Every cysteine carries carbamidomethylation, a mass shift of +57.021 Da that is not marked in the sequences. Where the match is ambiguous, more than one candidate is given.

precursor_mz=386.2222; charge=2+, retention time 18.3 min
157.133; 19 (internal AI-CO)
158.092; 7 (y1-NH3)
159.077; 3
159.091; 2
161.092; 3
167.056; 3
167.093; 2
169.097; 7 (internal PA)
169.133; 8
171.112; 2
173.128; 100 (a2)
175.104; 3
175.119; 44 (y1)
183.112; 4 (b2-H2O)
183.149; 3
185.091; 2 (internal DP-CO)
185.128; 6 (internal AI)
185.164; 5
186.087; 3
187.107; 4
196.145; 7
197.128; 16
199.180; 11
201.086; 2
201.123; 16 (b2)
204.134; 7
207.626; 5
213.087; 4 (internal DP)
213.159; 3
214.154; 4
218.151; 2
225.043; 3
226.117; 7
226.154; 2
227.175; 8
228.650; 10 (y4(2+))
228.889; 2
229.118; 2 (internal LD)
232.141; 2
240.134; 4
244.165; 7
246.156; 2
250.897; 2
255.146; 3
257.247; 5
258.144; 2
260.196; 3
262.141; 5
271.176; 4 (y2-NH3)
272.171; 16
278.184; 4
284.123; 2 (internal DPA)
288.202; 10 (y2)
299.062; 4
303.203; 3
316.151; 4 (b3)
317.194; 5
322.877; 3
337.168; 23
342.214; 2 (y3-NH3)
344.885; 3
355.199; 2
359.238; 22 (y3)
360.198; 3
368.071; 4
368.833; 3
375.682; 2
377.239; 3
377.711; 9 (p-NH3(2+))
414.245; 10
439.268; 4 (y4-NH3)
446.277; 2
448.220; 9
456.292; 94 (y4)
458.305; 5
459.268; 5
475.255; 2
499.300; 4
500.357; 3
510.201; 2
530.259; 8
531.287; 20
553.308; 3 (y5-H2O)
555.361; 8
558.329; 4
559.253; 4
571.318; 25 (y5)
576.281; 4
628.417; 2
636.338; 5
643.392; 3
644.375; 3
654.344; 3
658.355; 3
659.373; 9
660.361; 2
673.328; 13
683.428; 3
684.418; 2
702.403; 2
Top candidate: SLDPAIR, unlikely, 20% / SLDAPIR, unlikely, 15% / SLDAPLR, unlikely, 15% / SIDAPLR, unlikely, 15% / none of these, unlikely, 35%
Neutral mass: 770.430 Da

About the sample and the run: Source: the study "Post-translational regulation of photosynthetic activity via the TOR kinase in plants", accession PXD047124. Organism(s): Nicotiana benthamiana. Sample conditions: material: leaf; treatment: biotin labelling; time: 30 min; extract: streptavidin enrichment of biotinylated proteins. Protease used: trypsin. Acquisition: HCD on Q Exactive.